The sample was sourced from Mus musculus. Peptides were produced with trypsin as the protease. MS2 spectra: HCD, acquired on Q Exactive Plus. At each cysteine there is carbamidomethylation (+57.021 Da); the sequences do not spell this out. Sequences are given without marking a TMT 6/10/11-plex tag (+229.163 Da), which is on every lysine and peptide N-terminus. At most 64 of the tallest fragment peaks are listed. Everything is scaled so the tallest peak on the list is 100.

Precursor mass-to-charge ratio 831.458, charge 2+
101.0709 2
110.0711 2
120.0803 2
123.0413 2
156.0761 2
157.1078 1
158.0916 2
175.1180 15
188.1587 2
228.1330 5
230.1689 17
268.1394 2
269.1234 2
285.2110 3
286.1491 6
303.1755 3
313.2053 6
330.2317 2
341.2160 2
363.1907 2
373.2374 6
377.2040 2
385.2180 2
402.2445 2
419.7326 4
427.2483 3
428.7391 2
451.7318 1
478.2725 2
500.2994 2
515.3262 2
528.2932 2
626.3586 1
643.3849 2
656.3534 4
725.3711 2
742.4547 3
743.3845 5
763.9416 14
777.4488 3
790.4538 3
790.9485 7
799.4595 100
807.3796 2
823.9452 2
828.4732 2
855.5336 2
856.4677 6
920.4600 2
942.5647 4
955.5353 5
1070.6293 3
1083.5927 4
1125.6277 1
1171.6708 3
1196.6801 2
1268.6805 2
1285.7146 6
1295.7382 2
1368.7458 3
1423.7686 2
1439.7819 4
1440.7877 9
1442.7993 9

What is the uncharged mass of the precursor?
A neutral mass of 1660.901 Da follows from (m/z − 1.00728) × 2.

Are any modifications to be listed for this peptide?
Yes, it has oxidation on M1.

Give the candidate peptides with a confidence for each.
M[Oxidation]NTQSIVQLVQR
Chance of being right: 0.99

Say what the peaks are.
immonium Q 101.0709, y1-18 157.1078, y1-17 158.0916, y1 175.1180, intact tag 230.1689, y2-17 286.1491, y2 303.1755, b1 377.2040, y3-17 385.2180, y3 402.2445, b2-64 427.2483, y4 515.3262, b3-64 528.2932, y5-17 626.3586, y5 643.3849, b4-64 656.3534, y6 742.4547, b5-64 743.3845, precursor-64(2+) 799.4595, b5 807.3796, y7 855.5336, b6-64 856.4677, b6 920.4600, y8 942.5647, b7-64 955.5353, y9 1070.6293, b8-64 1083.5927, y10 1171.6708, b9-64 1196.6801, y11-17 1268.6805, y11 1285.7146, b10-64 1295.7382